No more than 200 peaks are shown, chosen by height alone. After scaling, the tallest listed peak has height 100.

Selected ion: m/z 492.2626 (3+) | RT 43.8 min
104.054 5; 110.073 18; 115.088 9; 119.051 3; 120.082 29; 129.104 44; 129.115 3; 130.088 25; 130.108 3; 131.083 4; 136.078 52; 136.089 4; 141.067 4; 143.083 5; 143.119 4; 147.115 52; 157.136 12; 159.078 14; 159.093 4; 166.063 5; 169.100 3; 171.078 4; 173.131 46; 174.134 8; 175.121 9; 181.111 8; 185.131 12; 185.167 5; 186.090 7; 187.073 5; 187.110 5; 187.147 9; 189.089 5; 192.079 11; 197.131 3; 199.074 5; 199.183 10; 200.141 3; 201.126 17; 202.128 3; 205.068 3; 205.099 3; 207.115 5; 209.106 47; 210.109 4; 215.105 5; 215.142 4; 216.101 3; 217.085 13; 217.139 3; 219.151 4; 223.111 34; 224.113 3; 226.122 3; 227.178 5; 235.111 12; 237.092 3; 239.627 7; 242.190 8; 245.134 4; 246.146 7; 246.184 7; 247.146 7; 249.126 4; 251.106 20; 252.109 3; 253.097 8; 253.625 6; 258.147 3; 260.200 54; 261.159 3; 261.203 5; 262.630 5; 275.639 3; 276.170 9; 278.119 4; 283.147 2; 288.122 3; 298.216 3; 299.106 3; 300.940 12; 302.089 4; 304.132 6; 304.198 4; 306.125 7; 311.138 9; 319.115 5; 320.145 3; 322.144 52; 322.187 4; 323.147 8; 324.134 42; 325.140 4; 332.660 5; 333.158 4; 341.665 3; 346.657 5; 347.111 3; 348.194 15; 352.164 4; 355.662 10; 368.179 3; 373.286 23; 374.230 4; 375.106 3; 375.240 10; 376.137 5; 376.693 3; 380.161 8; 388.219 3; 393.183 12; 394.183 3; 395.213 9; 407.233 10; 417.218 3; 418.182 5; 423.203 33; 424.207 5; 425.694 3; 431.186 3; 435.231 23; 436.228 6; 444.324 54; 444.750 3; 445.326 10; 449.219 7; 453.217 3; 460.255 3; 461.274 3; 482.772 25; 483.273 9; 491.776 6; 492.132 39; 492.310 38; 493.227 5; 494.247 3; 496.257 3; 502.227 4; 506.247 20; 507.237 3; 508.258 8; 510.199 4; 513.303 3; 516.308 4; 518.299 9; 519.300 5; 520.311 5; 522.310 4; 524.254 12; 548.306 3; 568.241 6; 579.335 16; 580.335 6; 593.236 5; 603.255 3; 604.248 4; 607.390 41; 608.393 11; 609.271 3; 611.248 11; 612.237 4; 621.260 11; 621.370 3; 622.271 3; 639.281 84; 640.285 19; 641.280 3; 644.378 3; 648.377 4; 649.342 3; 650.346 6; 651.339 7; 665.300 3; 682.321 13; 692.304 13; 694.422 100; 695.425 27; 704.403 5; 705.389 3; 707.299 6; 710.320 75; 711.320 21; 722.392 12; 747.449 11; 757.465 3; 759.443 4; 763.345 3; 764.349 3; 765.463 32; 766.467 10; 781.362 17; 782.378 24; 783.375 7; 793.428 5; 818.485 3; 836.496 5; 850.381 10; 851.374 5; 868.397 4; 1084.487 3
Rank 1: AHDVTDAASYAILK
Est. probability: 0.99
Chemical formula: C65H103N17O22 | Theoretical neutral mass: 1473.7464 Da | Error: +13.3 ppm | Matched intensity: 65% | Bond coverage: 12 of 13 | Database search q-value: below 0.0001 | Neutral mass: 1473.766 Da
Interpreted peaks:
imm H: 110.07
internal AA-CO: 115.09
y1-H2O+: 129.10
y1-NH3+: 130.09
y1-H2O+ M+1: 130.11
internal AS-CO: 131.08
imm Y: 136.08
internal AS-H2O: 141.07
internal AA: 143.08
y1+: 147.12
internal AI-CO: 157.14
internal AS: 159.08
a2+: 181.11
internal AI: 185.13
internal DA: 187.07
internal DV-CO: 187.11
y3++: 187.15
internal TD-CO: 189.09
internal TD-H2O: 199.07
internal IL-CO: 199.18
internal YA-CO: 207.12
b2+: 209.11
b2+ M+1: 210.11
internal DV: 215.11
internal TD: 217.09
internal SY-CO: 223.11
internal SY-CO M+1: 224.11
internal IL: 227.18
internal YA: 235.11
y2-H2O+: 242.19
internal SY: 251.11
internal SY M+1: 252.11
internal HD: 253.10
b5-H2O++: 253.63
y2+: 260.20
y2+ M+1: 261.20
b5++: 262.63
internal TDA: 288.12
internal AIL: 298.22
internal ASY-H2O: 304.13
y5++: 304.20
b3-H2O+: 306.13
b6-H2O++: 311.14
b6++: 320.15
internal ASY: 322.14
internal ASY M+1: 323.15
b3+: 324.13
b3+ M+1: 325.14
b7-H2O++: 346.66
internal HDV: 352.16
b7++: 355.66
y3+: 373.29
y7-H2O++: 374.23
internal AASY: 393.18
internal AASY M+1: 394.18
b4+: 423.20
b4+ M+1: 424.21
b9-H2O++: 425.69
internal DVTD: 431.19
internal SYAI: 435.23
y4+: 444.32
y4+ M+1: 445.33
internal HDVT: 453.22
a5+: 496.26
b5-H2O+: 506.25
b5+: 524.25
y5+: 607.39
y5+ M+1: 608.39
b6+: 639.28
b6+ M+1: 640.29
a7+: 682.32
b7-H2O+: 692.30
y6+: 694.42
y6+ M+1: 695.43
b7+: 710.32
b7+ M+1: 711.32
y7-H2O+: 747.45
b8-H2O+: 763.35
y7+: 765.46
y7+ M+1: 766.47
b8+: 781.36
y8-H2O+: 818.49
y8+: 836.50
b9-H2O+: 850.38
b9+: 868.40
b11-H2O+: 1084.49
Probably mixed in: SLMMGLSNK (2+, m/z 490.76): b2+ 201.13, y2+ 261.16, y3+ 348.19, y4+ 461.27, y5+ 518.30, y6+ 649.34

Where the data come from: Experimental condition: material: bacterial cells; medium: meat simulation medium; time: exponential growth phase. The protein sample was treated with trypsin for digestion. Instrument: Q Exactive HF-X, HCD.